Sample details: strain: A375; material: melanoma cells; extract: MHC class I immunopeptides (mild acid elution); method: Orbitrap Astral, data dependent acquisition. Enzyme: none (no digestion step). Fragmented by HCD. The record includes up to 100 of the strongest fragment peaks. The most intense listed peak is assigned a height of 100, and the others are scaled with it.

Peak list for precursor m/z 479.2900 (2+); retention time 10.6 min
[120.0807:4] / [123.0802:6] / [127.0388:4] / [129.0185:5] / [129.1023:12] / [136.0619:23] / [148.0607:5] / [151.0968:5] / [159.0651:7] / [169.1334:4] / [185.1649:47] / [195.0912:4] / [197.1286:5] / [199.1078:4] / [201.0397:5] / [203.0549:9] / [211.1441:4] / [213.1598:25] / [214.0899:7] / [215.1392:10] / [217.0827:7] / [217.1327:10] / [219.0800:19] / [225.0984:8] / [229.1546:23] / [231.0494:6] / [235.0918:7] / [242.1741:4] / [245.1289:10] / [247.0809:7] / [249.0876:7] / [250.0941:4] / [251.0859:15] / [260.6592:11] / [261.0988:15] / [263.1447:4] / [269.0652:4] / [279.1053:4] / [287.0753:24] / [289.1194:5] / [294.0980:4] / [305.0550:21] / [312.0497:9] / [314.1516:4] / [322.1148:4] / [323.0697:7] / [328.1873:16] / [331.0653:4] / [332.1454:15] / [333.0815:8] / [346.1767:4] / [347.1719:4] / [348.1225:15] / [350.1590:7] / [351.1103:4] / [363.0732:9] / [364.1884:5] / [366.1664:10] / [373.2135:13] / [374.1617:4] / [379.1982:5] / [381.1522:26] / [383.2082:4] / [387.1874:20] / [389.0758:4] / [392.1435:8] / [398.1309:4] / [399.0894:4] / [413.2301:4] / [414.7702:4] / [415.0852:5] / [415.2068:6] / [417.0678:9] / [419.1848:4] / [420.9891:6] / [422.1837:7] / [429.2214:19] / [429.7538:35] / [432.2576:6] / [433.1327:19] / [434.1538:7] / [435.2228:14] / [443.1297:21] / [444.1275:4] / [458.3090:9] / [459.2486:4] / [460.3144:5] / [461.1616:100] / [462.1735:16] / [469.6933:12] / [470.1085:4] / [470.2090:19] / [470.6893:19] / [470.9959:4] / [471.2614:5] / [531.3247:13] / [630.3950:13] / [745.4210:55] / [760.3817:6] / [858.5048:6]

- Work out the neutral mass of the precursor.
  Neutral mass: 956.565 Da; formula: (m/z − 1.00728) × 2.

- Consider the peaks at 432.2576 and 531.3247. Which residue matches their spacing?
  The peaks are 99.0671 apart, matching valine (V) with residue mass 99.0684.

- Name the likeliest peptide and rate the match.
  * VLDVVRKE, probability 0.99

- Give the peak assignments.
  148.0607 -> y1, 185.1649 -> a2, 213.1598 -> b2, 328.1873 -> b3, 373.2135 -> y6 2+, 429.7538 -> y7 2+, 432.2576 -> y3, 531.3247 -> y4, 630.3950 -> y5, 745.4210 -> y6, 858.5048 -> y7

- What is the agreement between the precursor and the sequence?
  Theoretical m/z = 479.2900, thus error = 0.0 ppm.

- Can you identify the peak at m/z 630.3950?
  Ion: y5. m/z: 630.3950. Corresponds to the last 5 residues (VVRKE), charge 1+.

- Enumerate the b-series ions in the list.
  b2 and b3.

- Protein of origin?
  Tubulin beta-3 chain (TUBB3, Q13509), residues 116 to 123 (shared; other genes: 6).